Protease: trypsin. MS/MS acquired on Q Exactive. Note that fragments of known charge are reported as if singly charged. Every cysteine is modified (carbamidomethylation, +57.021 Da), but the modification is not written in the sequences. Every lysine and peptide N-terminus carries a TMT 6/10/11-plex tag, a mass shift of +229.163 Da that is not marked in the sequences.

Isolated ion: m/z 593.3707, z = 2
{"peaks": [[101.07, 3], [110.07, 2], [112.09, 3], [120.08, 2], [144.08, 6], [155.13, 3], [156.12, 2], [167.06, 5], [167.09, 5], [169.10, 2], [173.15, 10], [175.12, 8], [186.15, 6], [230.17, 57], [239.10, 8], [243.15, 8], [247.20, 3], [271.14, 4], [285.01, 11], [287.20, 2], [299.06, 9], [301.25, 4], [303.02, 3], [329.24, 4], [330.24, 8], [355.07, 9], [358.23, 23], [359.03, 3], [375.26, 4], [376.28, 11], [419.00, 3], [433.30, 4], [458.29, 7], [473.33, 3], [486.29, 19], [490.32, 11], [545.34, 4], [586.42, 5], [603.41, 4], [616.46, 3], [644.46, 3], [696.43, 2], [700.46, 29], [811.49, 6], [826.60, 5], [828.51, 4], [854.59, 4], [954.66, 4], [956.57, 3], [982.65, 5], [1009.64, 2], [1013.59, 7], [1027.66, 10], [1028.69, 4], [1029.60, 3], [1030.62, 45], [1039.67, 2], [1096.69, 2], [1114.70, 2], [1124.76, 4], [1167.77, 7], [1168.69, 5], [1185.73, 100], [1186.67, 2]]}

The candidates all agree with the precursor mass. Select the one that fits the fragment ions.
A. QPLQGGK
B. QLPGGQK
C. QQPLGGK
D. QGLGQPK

Candidate C.

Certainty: very high, 99%
Peak labels:
imm(Q)	101.07
tag ion	230.17
a(1)	330.24
b(1)	358.23
y(1)	376.28
y(2)	433.30
a(2)	458.29
b(2)	486.29
y(3)	490.32
y(4)	603.41
b(4)	696.43
y(5)	700.46
y(6)-NH3	811.49
y(6)	828.51
prec	1185.73